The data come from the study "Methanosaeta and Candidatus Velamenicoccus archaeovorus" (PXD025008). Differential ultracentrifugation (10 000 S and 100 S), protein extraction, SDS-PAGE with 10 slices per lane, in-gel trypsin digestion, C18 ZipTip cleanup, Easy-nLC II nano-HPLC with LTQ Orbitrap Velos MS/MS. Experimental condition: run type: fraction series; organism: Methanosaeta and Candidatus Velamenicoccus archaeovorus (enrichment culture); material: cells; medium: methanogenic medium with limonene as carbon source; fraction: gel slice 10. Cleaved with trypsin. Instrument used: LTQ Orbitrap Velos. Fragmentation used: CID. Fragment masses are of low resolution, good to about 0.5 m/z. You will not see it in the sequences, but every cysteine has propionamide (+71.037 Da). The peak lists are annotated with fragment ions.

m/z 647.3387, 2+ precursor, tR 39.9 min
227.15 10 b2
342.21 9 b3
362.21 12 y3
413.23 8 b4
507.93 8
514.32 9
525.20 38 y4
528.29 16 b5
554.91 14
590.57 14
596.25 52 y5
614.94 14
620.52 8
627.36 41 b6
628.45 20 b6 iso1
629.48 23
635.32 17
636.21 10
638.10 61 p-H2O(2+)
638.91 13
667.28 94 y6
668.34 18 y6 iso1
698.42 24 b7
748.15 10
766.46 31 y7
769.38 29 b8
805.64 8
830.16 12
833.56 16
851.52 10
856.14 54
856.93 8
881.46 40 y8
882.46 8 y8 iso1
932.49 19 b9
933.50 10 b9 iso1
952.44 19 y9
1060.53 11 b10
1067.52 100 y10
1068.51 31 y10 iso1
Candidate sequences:
* LLDADVAAYQSK | 0.99
Formula: C57H92N14O20
Intensity explained: 74%
Bond coverage: 9 of 11
Precursor neutral mass: 1292.663 Da